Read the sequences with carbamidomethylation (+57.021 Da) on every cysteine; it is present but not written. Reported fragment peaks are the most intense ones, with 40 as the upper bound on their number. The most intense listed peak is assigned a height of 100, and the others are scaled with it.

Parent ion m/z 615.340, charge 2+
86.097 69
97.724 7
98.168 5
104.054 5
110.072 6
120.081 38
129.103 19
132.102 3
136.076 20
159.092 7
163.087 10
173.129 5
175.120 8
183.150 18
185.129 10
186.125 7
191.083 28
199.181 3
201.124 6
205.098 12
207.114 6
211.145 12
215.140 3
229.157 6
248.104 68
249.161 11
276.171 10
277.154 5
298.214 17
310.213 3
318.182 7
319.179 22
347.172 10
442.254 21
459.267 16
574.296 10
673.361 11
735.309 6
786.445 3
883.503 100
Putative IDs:
1) [Carbamyl]-FGVPLVDGGAVR: 0.85
Elemental formula: C55H88N16O16
Calculated monoisotopic mass: 1228.6564 Da
Bond coverage: 8 of 11
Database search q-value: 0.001
Protein: Uncharacterized protein (NEMVEDRAFT_v1g175175, A7SWZ6)
Residues: 164-175
Species: Nematostella vectensis
Precursor neutral mass: 1228.665 Da
Residues the ladder does not order: G8-V11
Peaks accounted for:
mz,ion
175.120,y1
459.267,y5
574.296,y6
673.361,y7
786.445,y8
883.503,y9
442.254,y9++
191.083,b1
248.104,b2
347.172,b3
163.087,a1
319.179,a3
183.150,internal-PL-CO
211.145,internal-PL
310.213,internal-VPL
86.097,L/I immonium
120.081,F immonium

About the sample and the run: The sample comes from Nematostella vectensis. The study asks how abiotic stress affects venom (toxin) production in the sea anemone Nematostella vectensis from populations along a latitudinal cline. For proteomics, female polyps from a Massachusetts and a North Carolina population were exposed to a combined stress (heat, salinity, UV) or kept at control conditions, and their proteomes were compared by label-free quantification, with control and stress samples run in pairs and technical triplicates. Protease: trypsin. The peptide ions were fragmented by HCD; the mass spectrometer was Q Exactive.